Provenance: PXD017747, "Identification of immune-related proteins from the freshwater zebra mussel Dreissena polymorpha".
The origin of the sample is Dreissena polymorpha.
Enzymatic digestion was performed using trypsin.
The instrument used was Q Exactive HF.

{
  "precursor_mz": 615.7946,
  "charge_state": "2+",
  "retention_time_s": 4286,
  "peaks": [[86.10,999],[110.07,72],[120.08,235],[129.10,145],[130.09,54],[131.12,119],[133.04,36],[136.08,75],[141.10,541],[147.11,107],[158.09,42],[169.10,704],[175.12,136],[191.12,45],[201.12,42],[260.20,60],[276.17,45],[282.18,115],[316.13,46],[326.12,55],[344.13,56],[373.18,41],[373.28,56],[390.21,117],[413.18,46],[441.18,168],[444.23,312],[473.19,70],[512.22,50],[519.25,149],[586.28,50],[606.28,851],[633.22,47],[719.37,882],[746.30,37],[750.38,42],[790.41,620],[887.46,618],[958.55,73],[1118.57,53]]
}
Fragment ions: {"86.10": "imm(L/I)", "141.10": "internal PA-CO", "158.09": "y1-NH3+", "169.10": "internal PA", "175.12": "y1+", "201.12": "internal SI", "276.17": "y2+", "282.18": "internal IPA", "316.13": "a3+", "326.12": "b3-H2O+", "344.13": "b3+", "373.18": "y3-NH3+", "390.21": "y3+", "413.18": "a4+", "441.18": "b4+", "444.23": "y8++", "512.22": "b5+", "519.25": "y4+", "606.28": "y5+", "719.37": "y6+", "790.41": "y7+", "887.46": "y8+"}
Peptide: C(+39.99)SIPALSENTR (confidence 0.70)